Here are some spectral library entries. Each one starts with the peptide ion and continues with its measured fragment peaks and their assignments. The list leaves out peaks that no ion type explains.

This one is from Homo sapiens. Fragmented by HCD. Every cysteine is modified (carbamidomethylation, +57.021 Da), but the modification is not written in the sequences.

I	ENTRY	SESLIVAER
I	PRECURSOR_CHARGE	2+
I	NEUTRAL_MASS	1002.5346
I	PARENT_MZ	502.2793
# mass,height (%),annotation
173.130,9,internal-SL-CO
175.120,14,y1
189.088,48,a2
199.073,3,b2-H2O
201.125,8,internal-SL
213.162,1,internal-IV
217.083,42,b2
286.105,28,b3-H2O
296.199,1,internal-SLI-H2O
304.116,22,b3
304.164,4,y2
314.209,5,internal-SLI
358.173,4,y3-NH3
375.201,25,y3
389.204,3,a4
399.190,18,b4-H2O
417.199,6,b4
457.244,3,y4-NH3
474.270,72,y4
512.274,2,b5-H2O
530.283,1,b5
587.355,74,y5
700.440,26,y6
769.460,2,y7-H2O
787.473,100,y7
916.520,1,y8
END
Probability: 0.99

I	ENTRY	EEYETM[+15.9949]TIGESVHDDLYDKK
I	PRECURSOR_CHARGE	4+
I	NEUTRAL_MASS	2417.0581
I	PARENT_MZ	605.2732
# mass,height (%),annotation
129.103,5,y1-H2O
136.076,19,imm. Y
147.113,3,y1
231.100,5,a2
241.082,15,b2-H2O
259.093,4,b2
265.119,4,internal-EY-CO
275.209,11,y2
293.114,7,internal-EY
404.146,9,b3-H2O
469.225,3,y12+++
517.254,3,y8++
517.755,3,y8++ 13C
533.188,4,b4-H2O
601.022,8,precursor-NH3++++
610.306,6,y10++
623.298,10,y16+++
634.234,5,b5-H2O
652.245,3,b5
674.826,5,y11++
694.333,6,y12-H2O++
703.335,100,y12++
720.666,8,y18+++
759.876,15,y13++
799.286,3,b6
810.401,25,y14++
882.317,7,b7-H2O
896.445,3,y7
900.325,5,b7
925.934,3,y16-NH3++
1033.495,3,y8
END
Probability: 0.99

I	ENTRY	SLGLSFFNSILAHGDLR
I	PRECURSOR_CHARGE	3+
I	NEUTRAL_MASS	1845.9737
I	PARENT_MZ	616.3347
# mass,height (%),annotation
110.072,17,imm. H
120.081,41,imm. F
143.118,17,internal-LG-CO
171.113,6,internal-LG
173.129,100,a2
175.118,5,y1
199.181,5,internal-IL-CO
201.124,27,b2
227.174,3,internal-IL
240.136,4,b3-H2O
258.145,37,b3
262.120,5,internal-FN
288.203,39,y2
298.211,4,internal-ILA
349.153,3,internal-FNS
460.249,5,y4
597.308,16,y5
621.833,9,y11++
668.344,22,y6
695.367,4,y12++
695.869,4,y12++ 13C
730.373,3,y13-NH3++
738.879,14,y13++
781.434,24,y7
795.416,3,y14++
823.939,4,y15++
894.519,4,y8
981.535,9,y9
1095.581,13,y10
1242.657,5,y11
END
Probability: 0.99

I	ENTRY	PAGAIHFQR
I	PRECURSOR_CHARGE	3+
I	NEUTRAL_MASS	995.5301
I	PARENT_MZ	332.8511
# mass,height (%),annotation
110.072,44,imm. H
112.087,2,imm. R-NH3
120.081,6,imm. F
129.066,7,internal-AG
141.102,18,a2
158.093,2,y1-NH3
169.097,6,b2
175.119,18,y1
200.103,17,internal-AGA
223.156,1,internal-IH-CO
226.119,9,b3
242.150,1,internal-GAI
251.151,4,internal-IH
257.140,4,internal-HF-CO
269.161,7,a4
274.153,3,b6++
276.134,4,internal-FQ
285.136,6,internal-HF
286.150,5,y2-NH3
294.156,51,y4++
297.156,22,b4
303.178,16,y2
313.189,1,internal-AGAI
322.188,2,internal-AIH
350.698,11,y5++
379.209,3,internal-GAIH
382.246,4,a5
386.217,6,y6++
406.216,1,y7-NH3++
410.240,6,b5
413.193,2,internal-HFQ
414.728,21,y7++
433.220,4,y3-NH3
441.734,1,y8-NH3++
450.246,100,y3
526.277,2,internal-IHFQ
547.299,1,b6
570.279,5,y4-NH3
587.306,77,y4
700.390,13,y5
771.428,5,y6
828.447,4,y7
END
Probability: 0.99

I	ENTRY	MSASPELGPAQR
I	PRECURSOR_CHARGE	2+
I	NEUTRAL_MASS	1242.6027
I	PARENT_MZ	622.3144
# mass,height (%),annotation
159.078,4,internal-SA
191.086,7,a2
199.107,3,internal-PE-CO
201.071,4,b2-H2O
219.081,13,b2
227.104,6,internal-PE
246.110,4,internal-SAS
272.107,21,b3-H2O
290.119,13,b3
359.138,5,b4-H2O
377.151,12,b4
434.239,32,y8++
471.272,4,y4
477.758,5,y9++
504.267,3,y10-H2O++
528.292,33,y5
641.375,22,y6
770.424,6,y7
867.473,100,y8
954.508,18,y9
1025.544,15,y10
1112.579,12,y11
END
Probability: 0.99